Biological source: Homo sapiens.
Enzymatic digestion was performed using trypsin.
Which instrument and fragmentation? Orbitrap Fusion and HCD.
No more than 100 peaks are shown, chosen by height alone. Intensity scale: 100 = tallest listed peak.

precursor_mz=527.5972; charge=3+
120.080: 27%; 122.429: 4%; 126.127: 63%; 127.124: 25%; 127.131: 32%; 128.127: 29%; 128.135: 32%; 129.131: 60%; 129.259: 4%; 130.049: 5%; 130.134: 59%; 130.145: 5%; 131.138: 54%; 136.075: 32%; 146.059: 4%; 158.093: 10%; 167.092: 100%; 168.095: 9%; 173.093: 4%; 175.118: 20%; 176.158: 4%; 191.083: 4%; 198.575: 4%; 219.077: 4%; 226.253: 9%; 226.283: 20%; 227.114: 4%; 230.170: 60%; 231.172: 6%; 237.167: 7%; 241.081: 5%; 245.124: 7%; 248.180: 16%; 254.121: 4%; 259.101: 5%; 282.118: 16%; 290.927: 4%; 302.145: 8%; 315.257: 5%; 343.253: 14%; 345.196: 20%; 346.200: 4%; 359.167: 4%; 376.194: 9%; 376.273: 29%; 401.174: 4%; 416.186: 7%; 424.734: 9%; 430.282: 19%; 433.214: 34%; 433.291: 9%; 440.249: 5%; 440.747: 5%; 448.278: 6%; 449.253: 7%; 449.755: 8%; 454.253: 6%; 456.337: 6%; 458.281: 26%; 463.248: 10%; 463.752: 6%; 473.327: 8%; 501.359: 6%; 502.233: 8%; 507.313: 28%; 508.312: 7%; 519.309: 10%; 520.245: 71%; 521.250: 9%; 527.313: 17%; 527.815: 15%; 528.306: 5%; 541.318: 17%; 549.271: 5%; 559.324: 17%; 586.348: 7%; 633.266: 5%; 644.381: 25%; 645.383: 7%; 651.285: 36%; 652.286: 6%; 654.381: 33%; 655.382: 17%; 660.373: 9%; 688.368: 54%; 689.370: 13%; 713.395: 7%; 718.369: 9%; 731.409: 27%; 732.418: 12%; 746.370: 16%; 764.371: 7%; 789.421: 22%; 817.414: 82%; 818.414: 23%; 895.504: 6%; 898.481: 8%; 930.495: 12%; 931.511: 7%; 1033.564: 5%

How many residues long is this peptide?
13 residues.

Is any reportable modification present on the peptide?
Yes. Modification(s): a TMT 6/10/11-plex tag on the N-terminus.

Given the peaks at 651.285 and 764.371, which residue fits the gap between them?
The peaks are 113.086 apart, matching leucine or isoleucine (L/I) with residue mass 113.084.

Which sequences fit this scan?
(+229.16)-DITEEIMSGGGSR (0.99)

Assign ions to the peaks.
b5 817.414 | y6 520.245 | reporter 126.127 | reporter 129.131 | cleaved tag 230.170 | reporter 130.134 | reporter 131.138 | b4 688.368 | y7 651.285 | y5 433.214 | reporter 127.131 | reporter 128.135 | reporter 128.127 | b2 458.281 | reporter 127.124 | b5 isotope 818.414 | a5 789.421 | b1 345.196 | y1 175.118 | a2 430.282 | b3 559.324 | b3-H2O 541.318 | b4 isotope 689.370 | b6 930.495 | y1-NH3 158.093 | y6 isotope 521.250 | y4 376.194 | a4 660.373 | y6-H2O 502.233 | y3-NH3 302.145 | y8 764.371 | y2-NH3 245.124 | y5-NH3 416.186 | y7 isotope 652.286 | cleaved tag isotope 231.172 | reporter 130.145 | int(SGGG) 259.101 | y4-NH3 359.167 | int(MS) 219.077 | b1 isotope 346.200 | int(MS-CO) 191.083

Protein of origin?
Eukaryotic translation initiation factor 4 gamma 3 (EIF4G3, O43432), residues 153 to 165.

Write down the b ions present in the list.
b1, b2, b3, b4, b5 and b6.

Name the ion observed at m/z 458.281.
m/z 458.281 is b2: the first 2 residues (DI), charge 1+.